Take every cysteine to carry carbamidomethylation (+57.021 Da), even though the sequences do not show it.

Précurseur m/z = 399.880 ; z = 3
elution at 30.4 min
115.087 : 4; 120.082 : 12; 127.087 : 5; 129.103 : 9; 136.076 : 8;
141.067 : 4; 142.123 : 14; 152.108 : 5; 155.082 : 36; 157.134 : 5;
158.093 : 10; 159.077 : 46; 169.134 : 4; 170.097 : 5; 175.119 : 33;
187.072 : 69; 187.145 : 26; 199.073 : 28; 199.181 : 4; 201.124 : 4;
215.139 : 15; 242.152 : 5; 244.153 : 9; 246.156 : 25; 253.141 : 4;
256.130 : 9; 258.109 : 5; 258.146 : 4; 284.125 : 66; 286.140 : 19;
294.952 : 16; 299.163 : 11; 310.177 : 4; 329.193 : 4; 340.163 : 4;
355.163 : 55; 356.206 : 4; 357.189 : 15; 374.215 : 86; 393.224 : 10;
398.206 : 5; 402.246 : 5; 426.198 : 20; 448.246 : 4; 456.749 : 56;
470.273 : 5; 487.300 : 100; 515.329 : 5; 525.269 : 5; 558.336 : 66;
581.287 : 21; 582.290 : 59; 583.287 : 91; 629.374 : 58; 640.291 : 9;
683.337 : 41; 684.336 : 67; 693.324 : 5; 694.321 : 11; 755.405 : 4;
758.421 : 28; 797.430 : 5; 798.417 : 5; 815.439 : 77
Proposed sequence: DAVPGEAALQAR
Confidence in the match: 99%
Modifications: none
Chemical formula: C50H84N16O18
Calculated monoisotopic mass: 1196.6149 Da
Intensity explained: 64%
Bond coverage: 10 of 11
Source protein: Junctional sarcoplasmic reticulum protein 1 (JSRP1, Q96MG2)
Stretches of unproven order: D1-A2
Matched peaks:
115.087 : 4 ?; 120.082 : 12 ?; 127.087 : 5 internal PG-CO; 129.103 : 9 ?; 136.076 : 8 ?;
141.067 : 4 ?; 142.123 : 14 ?; 152.108 : 5 ?; 155.082 : 36 internal PG; 157.134 : 5 ?;
158.093 : 10 y1-NH3; 159.077 : 46 a2; 169.134 : 4 ?; 170.097 : 5 ?; 175.119 : 33 y1;
187.072 : 69 b2; 187.145 : 26 ?; 199.073 : 28 ?; 199.181 : 4 ?; 201.124 : 4 ?;
215.139 : 15 ?; 242.152 : 5 internal LQ; 244.153 : 9 y4^2; 246.156 : 25 y2; 253.141 : 4 ?;
256.130 : 9 ?; 258.109 : 5 internal GEA; 258.146 : 4 a3; 284.125 : 66 internal PGE; 286.140 : 19 b3;
294.952 : 16 ?; 299.163 : 11 ?; 310.177 : 4 ?; 329.193 : 4 ?; 340.163 : 4 ?;
355.163 : 55 internal PGEA; 356.206 : 4 y3-H2O; 357.189 : 15 y3-NH3; 374.215 : 86 y3; 393.224 : 10 ?;
398.206 : 5 ?; 402.246 : 5 ?; 426.198 : 20 internal PGEAA; 448.246 : 4 ?; 456.749 : 56 y9^2;
470.273 : 5 y4-NH3; 487.300 : 100 y4; 515.329 : 5 ?; 525.269 : 5 ?; 558.336 : 66 y5;
581.287 : 21 ?; 582.290 : 59 ?; 583.287 : 91 ?; 629.374 : 58 y6; 640.291 : 9 b7;
683.337 : 41 ?; 684.336 : 67 ?; 693.324 : 5 b8-H2O; 694.321 : 11 ?; 755.405 : 4 ?;
758.421 : 28 y7; 797.430 : 5 y8-H2O; 798.417 : 5 y8-NH3; 815.439 : 77 y8

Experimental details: The sample was prepared from Homo sapiens. Proteolysis: trypsin. Precursors were fragmented using HCD.